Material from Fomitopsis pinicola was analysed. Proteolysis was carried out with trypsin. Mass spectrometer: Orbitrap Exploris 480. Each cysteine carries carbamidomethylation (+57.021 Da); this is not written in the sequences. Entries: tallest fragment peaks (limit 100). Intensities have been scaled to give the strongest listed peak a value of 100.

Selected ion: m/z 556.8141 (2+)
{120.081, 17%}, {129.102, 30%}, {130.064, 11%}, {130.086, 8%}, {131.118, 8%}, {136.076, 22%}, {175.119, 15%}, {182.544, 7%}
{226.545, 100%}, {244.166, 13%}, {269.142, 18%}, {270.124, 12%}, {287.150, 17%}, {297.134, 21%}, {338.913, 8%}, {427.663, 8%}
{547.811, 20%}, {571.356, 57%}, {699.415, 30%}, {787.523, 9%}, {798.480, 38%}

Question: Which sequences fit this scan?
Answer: QWVQPLVSR
Confidence: 99%

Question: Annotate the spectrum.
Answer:
571.356  y5+
798.480  y7+
699.415  y6+
297.134  b2-H2O+
547.811  precursor-H2O++
287.150  a2+
175.119  y1+

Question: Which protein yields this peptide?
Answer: Importin N-terminal domain-containing protein (FOMPIDRAFT_1023791, S8E6X2, Fomitopsis schrenkii), residues 774 to 782.